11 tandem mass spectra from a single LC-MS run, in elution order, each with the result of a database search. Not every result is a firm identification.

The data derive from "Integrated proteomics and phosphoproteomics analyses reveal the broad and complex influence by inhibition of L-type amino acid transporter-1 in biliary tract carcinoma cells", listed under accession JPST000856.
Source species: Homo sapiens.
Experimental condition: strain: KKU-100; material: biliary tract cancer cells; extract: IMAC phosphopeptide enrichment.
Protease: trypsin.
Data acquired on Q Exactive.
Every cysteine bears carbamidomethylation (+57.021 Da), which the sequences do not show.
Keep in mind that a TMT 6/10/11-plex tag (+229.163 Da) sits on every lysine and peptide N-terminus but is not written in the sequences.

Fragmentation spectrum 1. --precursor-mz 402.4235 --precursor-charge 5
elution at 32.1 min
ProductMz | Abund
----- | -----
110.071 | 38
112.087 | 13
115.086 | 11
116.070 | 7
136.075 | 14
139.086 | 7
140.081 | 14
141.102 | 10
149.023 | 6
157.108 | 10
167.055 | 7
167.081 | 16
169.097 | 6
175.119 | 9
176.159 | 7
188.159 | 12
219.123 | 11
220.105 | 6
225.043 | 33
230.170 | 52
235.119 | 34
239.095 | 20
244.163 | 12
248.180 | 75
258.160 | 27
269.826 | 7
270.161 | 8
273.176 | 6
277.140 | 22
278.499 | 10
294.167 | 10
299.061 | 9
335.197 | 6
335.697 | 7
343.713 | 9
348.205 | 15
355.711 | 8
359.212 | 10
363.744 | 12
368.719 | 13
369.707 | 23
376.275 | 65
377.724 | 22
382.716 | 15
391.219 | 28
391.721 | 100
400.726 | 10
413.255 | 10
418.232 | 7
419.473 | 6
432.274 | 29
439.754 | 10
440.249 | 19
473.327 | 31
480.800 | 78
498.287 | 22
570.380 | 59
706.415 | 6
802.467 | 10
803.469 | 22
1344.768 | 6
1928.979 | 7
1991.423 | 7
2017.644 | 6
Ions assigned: y1 at 376.275, y2 at 473.327, y3 at 570.380, y4++ at 363.744, y5++ at 432.274, y6++ at 480.800, b1 at 359.212, b2++ at 258.160, b2-NH3 at 498.287, b4-H3PO4++ at 348.205, b5-H3PO4++ at 391.721, b6-H3PO4++ at 440.249, int(PA-CO) at 141.102, int(PA) at 169.097, int(PH) at 235.119, int(HR) at 294.167, int(PHR) at 391.219, immonium H at 110.071, immonium R-NH3 at 112.087, whole tag at 230.170
Best candidate: ERPT[Phospho]SPAPHRPPK, 65%; ERPTS[Phospho]PAPHRPPK, 30%
The site of the modification is ambiguous.

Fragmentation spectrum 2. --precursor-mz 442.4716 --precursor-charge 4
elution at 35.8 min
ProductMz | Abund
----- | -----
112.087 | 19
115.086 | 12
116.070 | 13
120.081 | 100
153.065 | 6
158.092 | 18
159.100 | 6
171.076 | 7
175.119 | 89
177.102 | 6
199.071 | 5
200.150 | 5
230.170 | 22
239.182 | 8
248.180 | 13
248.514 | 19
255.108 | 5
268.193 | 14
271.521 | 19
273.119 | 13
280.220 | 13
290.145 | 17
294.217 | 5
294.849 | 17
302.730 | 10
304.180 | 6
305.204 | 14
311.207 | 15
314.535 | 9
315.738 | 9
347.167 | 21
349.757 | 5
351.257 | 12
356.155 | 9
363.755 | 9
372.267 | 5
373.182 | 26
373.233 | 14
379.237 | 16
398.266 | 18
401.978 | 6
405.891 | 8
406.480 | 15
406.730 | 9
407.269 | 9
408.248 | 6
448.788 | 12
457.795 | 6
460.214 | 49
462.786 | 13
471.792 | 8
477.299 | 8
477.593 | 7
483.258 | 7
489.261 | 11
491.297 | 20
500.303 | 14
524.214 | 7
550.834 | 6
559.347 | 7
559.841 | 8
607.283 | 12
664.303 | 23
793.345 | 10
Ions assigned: y1 at 175.119, y2 at 290.145, y4 at 524.214, b1++ at 294.217, b2++ at 372.267, b2+++ at 248.514, b3+++ at 304.180, y1-NH3 at 158.092, y2-NH3 at 273.119, y3-CH4SO at 373.182, y4-CH4SO at 460.214, y5-CH4SO at 607.283, y6-CH4SO at 664.303, y7-CH4SO at 793.345, b2-NH3++ at 363.755, immonium R-NH3 at 112.087, immonium F at 120.081, whole tag at 230.170
Best candidate: KRS[Phospho]EGFSM[Oxidation]DR, 85%; KRSEGFS[Phospho]M[Oxidation]DR, 10%
The site of the modification is ambiguous.

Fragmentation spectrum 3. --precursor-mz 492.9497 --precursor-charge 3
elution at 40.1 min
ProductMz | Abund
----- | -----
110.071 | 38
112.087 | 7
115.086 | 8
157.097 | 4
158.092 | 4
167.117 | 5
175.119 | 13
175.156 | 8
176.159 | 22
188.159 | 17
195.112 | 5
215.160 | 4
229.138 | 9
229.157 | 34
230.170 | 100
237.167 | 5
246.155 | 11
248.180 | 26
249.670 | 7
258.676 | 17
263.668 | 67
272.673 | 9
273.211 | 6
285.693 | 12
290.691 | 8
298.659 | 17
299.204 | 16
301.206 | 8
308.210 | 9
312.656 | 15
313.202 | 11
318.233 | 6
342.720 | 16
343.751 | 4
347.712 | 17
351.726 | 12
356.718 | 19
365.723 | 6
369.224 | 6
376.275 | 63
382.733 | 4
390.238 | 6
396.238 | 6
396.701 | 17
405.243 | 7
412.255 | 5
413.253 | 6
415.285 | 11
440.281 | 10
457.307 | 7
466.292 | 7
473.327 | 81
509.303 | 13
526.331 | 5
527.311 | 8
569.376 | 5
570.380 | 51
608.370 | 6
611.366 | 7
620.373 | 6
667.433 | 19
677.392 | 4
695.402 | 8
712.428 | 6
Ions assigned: y1 at 376.275, y2 at 473.327, y2++ at 237.167, y3 at 570.380, y3++ at 285.693, y4 at 667.433, b1 at 301.206, b2 at 457.307, b2++ at 229.157, b3++ at 312.656, y5-NH3++ at 369.224, b2-NH3 at 440.281, b3-H3PO4 at 526.331, b3-H3PO4++ at 263.668, b4-H3PO4++ at 313.202, b5-H3PO4 at 712.428, b5-H3PO4++ at 356.718, b5-H2O++ at 396.701, b6-H3PO4++ at 405.243, a1 at 273.211, int(PP-CO) at 167.117, int(PP) at 195.112, immonium R-NH3 at 112.087, whole tag at 230.170
Best candidate: ARS[Phospho]VSPPPK, 85%; ARSVS[Phospho]PPPK, 10%
The site of the modification is ambiguous.

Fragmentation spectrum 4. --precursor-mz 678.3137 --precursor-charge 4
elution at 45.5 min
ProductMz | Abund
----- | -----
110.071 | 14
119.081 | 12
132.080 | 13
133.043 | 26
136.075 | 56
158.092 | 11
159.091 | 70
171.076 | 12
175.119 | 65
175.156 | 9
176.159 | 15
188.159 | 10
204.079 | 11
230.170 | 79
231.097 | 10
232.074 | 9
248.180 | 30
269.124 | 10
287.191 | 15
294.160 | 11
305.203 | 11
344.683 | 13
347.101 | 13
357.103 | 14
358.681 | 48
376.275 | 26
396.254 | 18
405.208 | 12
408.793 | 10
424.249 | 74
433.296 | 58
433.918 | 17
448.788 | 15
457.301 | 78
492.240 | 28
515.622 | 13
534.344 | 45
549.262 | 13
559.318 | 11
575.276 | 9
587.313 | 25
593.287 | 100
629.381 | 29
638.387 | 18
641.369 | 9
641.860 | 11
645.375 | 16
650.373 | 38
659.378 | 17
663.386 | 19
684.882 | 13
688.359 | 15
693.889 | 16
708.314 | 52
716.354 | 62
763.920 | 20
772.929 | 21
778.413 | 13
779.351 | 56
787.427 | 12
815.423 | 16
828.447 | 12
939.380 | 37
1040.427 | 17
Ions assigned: y1 at 175.119, y3 at 405.208, y4 at 492.240, y5 at 593.287, y6 at 708.314, y7 at 779.351, y8 at 939.380, y9 at 1040.427, y1-NH3 at 158.092, y5-H2O at 575.276, b4-H3PO4++ at 457.301, b8-H3PO4++ at 650.373, b9-H3PO4++ at 693.889, int(CAD) at 347.101, int(RKS[Phospho]P) at 778.413, immonium C(cam) at 133.043, immonium W at 159.091, whole tag at 230.170
Best candidate: TRKS[Phospho]PSSDSWTCADTSTER, 70%; T[Phospho]RKSPSSDSWTCADTSTER, 15%
The site of the modification is ambiguous.

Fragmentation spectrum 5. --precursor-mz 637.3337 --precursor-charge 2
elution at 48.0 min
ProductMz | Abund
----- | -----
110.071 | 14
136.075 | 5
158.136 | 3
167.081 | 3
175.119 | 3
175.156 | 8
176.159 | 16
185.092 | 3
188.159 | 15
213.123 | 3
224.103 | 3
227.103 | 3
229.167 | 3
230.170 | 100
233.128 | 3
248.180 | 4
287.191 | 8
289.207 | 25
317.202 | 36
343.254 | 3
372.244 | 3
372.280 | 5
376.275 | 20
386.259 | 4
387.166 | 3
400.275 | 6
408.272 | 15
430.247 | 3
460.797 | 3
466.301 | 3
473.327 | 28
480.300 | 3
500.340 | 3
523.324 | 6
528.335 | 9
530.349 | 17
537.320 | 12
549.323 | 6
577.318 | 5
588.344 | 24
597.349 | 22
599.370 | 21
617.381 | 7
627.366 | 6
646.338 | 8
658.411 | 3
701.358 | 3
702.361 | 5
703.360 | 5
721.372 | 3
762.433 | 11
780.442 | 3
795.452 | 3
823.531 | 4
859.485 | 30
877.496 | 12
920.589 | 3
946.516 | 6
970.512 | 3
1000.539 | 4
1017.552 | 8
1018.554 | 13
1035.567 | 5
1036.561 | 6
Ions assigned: y1 at 376.275, y2 at 473.327, y3 at 530.349, b1 at 317.202, b3 at 577.318, y4-H3PO4 at 599.370, y5-H3PO4 at 762.433, y6-H3PO4 at 859.485, y6-H3PO4++ at 430.247, b4-H3PO4 at 646.338, b5-H3PO4 at 703.360, a1 at 289.207, a2 at 386.259, a3 at 549.323, precursor-H3PO4++ at 588.344, immonium Y at 136.075, whole tag at 230.170
Best candidate: SPYS[Phospho]GPK, 99%

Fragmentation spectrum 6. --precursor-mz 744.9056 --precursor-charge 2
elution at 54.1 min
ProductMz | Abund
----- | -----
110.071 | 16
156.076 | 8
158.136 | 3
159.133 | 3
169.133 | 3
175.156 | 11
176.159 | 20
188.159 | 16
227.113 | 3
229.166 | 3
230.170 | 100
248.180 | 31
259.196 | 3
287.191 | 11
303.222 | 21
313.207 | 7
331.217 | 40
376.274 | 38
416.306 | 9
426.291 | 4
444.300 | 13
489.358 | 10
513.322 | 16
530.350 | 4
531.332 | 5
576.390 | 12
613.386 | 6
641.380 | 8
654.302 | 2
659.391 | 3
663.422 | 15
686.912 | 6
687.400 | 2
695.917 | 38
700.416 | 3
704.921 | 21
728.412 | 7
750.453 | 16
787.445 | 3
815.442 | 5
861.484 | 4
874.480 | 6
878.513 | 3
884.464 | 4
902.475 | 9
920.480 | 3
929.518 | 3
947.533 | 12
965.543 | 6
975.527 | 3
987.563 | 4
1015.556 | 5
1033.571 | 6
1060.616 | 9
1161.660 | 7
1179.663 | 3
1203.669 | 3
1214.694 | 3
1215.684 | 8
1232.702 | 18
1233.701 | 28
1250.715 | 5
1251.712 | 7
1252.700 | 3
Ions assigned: y1 at 376.274, y2 at 489.358, y3 at 576.390, y4 at 663.422, y5 at 750.453, y6 at 878.513, b1 at 331.217, b2 at 444.300, y6-NH3 at 861.484, y7-H3PO4 at 947.533, y8-H3PO4 at 1060.616, b2-H2O at 426.291, b3-H3PO4 at 513.322, b4-H3PO4 at 641.380, b5-H3PO4 at 728.412, b6-H3PO4 at 815.442, b7-H3PO4 at 902.475, b8-H3PO4 at 1015.556, a1 at 303.222, a2 at 416.306, precursor-H3PO4++ at 695.917, whole tag at 230.170
Best candidate: TIS[Phospho]QSSSLK, 95%

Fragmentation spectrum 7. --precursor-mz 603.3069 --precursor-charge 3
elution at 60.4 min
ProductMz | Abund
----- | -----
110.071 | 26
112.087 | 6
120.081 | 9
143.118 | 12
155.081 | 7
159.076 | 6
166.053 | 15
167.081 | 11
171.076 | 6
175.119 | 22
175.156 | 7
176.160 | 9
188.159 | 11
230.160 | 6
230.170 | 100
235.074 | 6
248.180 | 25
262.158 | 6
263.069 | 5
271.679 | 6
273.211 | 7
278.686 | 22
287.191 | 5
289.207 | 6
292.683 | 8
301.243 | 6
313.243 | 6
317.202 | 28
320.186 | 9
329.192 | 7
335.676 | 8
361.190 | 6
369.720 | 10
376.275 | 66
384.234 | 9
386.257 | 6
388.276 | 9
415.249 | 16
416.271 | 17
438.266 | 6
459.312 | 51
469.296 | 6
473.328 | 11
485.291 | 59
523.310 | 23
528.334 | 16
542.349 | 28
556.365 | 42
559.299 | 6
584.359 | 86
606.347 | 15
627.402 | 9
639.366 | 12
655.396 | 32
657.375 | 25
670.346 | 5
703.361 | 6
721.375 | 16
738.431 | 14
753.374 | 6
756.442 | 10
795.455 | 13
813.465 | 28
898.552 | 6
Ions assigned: y1 at 376.275, y2 at 523.310, y2++ at 262.158, y3 at 670.346, y3++ at 335.676, b1 at 317.202, b2 at 416.271, b5 at 753.374, y2-CH4SO at 459.312, y2-CH4SO++ at 230.160, y3-CH4SO at 606.347, b3-H3PO4 at 485.291, b4-H3PO4 at 584.359, b5-H3PO4 at 655.396, b6-H3PO4 at 756.442, b7-H3PO4 at 813.465, a1 at 289.207, a2 at 388.276, whole tag at 230.170
Best candidate: SVS[Phospho]VATGLNM[Oxidation]M[Oxidation]K, 99%

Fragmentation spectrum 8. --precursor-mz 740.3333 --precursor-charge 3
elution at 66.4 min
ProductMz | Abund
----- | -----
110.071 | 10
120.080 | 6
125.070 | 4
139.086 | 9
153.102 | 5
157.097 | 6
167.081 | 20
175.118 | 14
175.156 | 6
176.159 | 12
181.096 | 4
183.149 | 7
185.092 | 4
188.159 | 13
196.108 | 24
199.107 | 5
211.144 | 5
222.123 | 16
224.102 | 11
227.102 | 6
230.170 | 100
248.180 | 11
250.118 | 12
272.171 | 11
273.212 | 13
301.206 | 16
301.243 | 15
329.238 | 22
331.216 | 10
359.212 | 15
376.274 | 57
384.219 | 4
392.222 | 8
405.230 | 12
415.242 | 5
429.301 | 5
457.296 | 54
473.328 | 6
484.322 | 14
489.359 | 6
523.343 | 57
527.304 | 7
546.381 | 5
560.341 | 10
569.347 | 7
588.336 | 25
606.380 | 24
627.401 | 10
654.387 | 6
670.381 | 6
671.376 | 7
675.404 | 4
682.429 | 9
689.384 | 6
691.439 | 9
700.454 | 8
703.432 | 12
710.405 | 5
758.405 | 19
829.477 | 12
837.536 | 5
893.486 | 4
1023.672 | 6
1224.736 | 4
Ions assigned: y1 at 376.274, y2 at 523.343, y3 at 670.381, y4++ at 384.219, b1 at 329.238, b2 at 457.296, b3 at 588.336, b4 at 689.384, y3-CH4SO at 606.380, y4-CH4SO at 703.432, b4-H2O at 671.376, b5-H3PO4 at 758.405, a1 at 301.243, a2 at 429.301, a3 at 560.341, immonium F at 120.080, whole tag at 230.170
Best candidate: VQMTS[Phospho]PSSTGS[Phospho]PM[Oxidation]FK, 60%; VQMTS[Phospho]PSS[Phospho]TGSPM[Oxidation]FK, 10%; VQMTS[Phospho]PS[Phospho]STGSPM[Oxidation]FK, 10%; VQMTS[Phospho]PSST[Phospho]GSPM[Oxidation]FK, 5%
The site of the modification is ambiguous.

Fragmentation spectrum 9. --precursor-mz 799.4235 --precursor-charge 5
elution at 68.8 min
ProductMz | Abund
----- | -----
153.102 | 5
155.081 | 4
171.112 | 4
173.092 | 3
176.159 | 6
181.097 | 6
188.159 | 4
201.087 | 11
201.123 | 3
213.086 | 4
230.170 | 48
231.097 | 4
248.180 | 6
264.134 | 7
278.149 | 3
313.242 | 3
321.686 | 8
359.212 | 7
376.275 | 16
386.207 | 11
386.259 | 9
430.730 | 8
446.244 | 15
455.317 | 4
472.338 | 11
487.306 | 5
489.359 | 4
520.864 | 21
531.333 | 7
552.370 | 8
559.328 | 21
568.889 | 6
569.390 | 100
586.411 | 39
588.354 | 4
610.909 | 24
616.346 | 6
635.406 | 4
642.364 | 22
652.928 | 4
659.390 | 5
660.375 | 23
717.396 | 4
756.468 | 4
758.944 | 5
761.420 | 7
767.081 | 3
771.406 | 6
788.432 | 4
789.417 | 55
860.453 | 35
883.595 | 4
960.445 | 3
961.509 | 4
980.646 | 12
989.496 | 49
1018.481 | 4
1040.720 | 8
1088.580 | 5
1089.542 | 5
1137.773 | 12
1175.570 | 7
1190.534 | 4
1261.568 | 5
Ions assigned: y1 at 376.275, y2 at 489.359, y3 at 586.411, y4++ at 472.338, y5 at 1040.720, y5++ at 520.864, y6 at 1137.773, y6++ at 569.390, y9++ at 758.944, b1 at 359.212, b2 at 446.244, b3 at 559.328, b4 at 660.375, b5 at 789.417, b6 at 860.453, b7 at 989.496, y7-H3PO4++ at 610.909, b4-H2O at 642.364, b5-H2O at 771.406, a3 at 531.333, a5 at 761.420, int(AT-H2O) at 155.081, int(VA) at 171.112, int(AT) at 173.092, int(EA) at 201.087, int(SL) at 201.123, int(TE-H2O) at 213.086, int(TE) at 231.097, int(PK) at 455.317, int(EK) at 487.306, int(PPK) at 552.370, int(TEK) at 588.354, int(EKE) at 616.346, int(ATEK) at 659.390, int(TEKE) at 717.396, whole tag at 230.170
Best candidate: ESLTEAEVATEKEGEDGDQPTT[Phospho]PPKPLK, 95%

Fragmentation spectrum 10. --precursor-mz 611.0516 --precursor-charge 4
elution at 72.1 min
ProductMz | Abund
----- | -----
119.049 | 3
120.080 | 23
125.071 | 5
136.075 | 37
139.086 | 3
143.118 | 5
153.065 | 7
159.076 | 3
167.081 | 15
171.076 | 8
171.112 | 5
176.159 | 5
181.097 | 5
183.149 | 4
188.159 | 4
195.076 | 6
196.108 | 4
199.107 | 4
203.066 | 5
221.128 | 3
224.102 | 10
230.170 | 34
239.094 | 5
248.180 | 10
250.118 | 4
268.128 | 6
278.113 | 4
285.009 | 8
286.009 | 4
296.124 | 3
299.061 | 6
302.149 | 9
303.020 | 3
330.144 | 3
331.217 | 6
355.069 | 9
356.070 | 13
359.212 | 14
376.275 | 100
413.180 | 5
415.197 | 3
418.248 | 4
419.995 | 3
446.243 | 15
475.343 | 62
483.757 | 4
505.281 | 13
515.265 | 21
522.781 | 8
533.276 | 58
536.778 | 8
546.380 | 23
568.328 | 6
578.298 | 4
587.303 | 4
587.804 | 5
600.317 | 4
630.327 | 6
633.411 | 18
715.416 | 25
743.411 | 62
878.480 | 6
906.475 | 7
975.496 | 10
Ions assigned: y1 at 376.275, y2 at 475.343, y3 at 546.380, y4 at 633.411, b1 at 359.212, b2 at 446.243, b3 at 533.276, b4 at 630.327, b5 at 743.411, b6 at 906.475, b3-H2O at 515.265, b7-H3PO4 at 975.496, a1 at 331.217, a2 at 418.248, a3 at 505.281, a5 at 715.416, a6 at 878.480, int(AV-CO) at 143.118, int(SA) at 159.076, int(AV) at 171.112, int(PT-H2O) at 181.097, int(PT) at 199.107, int(SD) at 203.066, immonium F at 120.080, immonium Y at 136.075, whole tag at 230.170
Best candidate: ESSPLYS[Phospho]PTFSDSTSAVK, 95%

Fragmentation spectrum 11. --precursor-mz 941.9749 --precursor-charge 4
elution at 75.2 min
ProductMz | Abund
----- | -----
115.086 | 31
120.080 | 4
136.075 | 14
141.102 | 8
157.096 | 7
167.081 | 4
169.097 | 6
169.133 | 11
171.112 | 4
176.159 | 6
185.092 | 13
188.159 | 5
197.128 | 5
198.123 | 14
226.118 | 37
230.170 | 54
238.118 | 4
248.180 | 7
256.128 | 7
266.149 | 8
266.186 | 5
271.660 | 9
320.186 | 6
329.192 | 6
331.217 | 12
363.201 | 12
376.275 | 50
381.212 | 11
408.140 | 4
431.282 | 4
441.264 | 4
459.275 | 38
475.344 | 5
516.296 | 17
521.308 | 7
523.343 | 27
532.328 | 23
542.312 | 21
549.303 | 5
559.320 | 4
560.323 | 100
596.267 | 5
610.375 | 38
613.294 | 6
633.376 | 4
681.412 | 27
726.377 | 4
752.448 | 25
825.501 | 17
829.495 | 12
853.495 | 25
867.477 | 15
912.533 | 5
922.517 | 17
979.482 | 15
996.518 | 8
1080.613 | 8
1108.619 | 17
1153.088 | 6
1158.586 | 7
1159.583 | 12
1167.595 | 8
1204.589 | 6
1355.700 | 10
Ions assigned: y1 at 376.275, y2 at 523.343, y3 at 610.375, y4 at 681.412, y5 at 752.448, y6 at 867.477, y7 at 996.518, y8 at 1159.583, y10 at 1355.700, b1 at 331.217, b2 at 459.275, b3 at 560.323, b6 at 853.495, b9 at 1108.619, y7-NH3 at 979.482, y19-H3PO4++ at 1167.595, b2-H2O at 441.264, b3-H2O at 542.312, b7-H2O at 922.517, a2 at 431.282, a3 at 532.328, a6 at 825.501, int(PA-CO) at 141.102, int(SP-CO) at 157.096, int(SP-H2O) at 167.081, int(PA) at 169.097, int(PV-CO) at 169.133, int(SP) at 185.092, int(PV) at 197.128, int(PQ-CO) at 198.123, int(PQ) at 226.118, int(SPA-H2O) at 238.118, int(SPA) at 256.128, int(PAP) at 266.149, int(PPVS) at 381.212, int(YED) at 408.140, int(PPVSPA) at 549.303, int(PTEER) at 613.294, int(PTEERL) at 726.377, immonium F at 120.080, immonium Y at 136.075, whole tag at 230.170
Best candidate: TQTPPVSPAPQPTEERLPSS[Phospho]PVYEDAASFK, 65%; TQTPPVSPAPQPTEERLPS[Phospho]SPVYEDAASFK, 15%; TQTPPVSPAPQPT[Phospho]EERLPSSPVYEDAASFK, 10%
The site of the modification is ambiguous.